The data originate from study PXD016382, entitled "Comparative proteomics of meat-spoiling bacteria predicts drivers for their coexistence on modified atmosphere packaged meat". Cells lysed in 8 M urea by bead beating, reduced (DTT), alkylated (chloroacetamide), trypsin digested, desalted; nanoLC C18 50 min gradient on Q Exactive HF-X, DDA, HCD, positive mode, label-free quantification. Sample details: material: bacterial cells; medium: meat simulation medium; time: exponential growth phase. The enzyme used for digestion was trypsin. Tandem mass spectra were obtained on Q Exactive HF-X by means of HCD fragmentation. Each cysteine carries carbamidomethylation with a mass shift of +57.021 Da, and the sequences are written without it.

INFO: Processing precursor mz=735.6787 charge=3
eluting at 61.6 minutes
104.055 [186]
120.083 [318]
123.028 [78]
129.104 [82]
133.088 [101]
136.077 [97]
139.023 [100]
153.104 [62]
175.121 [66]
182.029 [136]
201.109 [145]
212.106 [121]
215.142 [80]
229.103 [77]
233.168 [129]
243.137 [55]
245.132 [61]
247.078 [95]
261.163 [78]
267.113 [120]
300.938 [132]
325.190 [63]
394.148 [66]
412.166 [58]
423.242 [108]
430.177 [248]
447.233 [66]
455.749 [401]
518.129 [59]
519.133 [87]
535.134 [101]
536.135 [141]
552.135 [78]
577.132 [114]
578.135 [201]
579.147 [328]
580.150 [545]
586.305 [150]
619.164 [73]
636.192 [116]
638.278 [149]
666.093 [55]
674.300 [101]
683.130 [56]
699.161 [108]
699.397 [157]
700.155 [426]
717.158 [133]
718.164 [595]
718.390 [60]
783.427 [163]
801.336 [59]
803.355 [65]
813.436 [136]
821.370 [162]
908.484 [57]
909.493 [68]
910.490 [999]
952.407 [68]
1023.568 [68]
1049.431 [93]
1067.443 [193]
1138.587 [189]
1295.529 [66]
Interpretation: EHYPFFMDPMPNLYFTR (very strong, 99%)
Modified residues: none | Formula: C105H141N23O26S2 | Mass error: +12.8 ppm | Bonds covered: 12 of 16 | From protein: Arginine deiminase (arcA, A0AAW9JM70) | Location: 144-160 | Protein's organism: Carnobacterium maltaromaticum | Order not fixed by the main ion series: E1-H2, P4-F5, P9-M10, F15-T16
Assignments:
175.121 y1
423.242 y3
586.305 y4
699.397 y5
813.436 y6
910.490 y7
455.749 y7²⁺
1138.587 y9
267.113 b2
430.177 b3
674.300 b5
821.370 b6
952.407 b7
1067.443 b8
1295.529 b10
447.233 y7-NH3²⁺
412.166 b3-H2O
803.355 b6-H2O
1049.431 b8-H2O
201.109 internal PM-CO
212.106 internal PN
229.103 internal PM
245.132 internal PF
247.078 internal MD
325.190 internal PNL
394.148 internal FMD
104.055 imm(M)
120.083 imm(F)
136.077 imm(Y)